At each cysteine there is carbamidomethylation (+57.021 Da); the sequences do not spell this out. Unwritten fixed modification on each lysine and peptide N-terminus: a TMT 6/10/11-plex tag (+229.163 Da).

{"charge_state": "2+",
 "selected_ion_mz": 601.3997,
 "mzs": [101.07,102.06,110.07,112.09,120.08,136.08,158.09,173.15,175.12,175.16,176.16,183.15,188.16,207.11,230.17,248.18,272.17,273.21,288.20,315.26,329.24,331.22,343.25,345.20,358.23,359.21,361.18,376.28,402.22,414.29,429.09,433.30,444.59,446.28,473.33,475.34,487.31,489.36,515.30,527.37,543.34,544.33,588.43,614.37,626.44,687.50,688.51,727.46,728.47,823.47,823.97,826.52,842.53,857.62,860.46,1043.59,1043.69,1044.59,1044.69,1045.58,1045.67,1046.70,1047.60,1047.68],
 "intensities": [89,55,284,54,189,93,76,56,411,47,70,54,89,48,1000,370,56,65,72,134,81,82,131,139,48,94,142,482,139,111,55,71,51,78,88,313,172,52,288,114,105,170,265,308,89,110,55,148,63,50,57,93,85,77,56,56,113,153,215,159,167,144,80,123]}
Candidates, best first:
1) DGIVIVK: near certain, 99%
Modifications: only the fixed ones; Formula: C50[13C]8H102N10[15N]2O14; Calculated mass: 1200.7848 Da; Error: +0.1 ppm; Intensity explained: 38%; Bond coverage: 6 of 6; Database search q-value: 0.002; Taxon: Rattus norvegicus; Observed mass: 1200.785 Da; Order not fixed by the main ion series: none
Fragment assignments: intact tag at 230.17, b1 at 345.20, y1 at 376.28, b2 at 402.22, y2 at 475.34, a3 at 487.31, b3 at 515.30, y3 at 588.43, b4 at 614.37, y4 at 687.50, b5 at 727.46, b6 at 826.52

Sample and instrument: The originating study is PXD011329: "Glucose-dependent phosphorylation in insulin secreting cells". This sample is of Rattus norvegicus origin. The peptides result from digestion with trypsin. The mass spectrometer used for acquisition was LTQ Orbitrap Elite.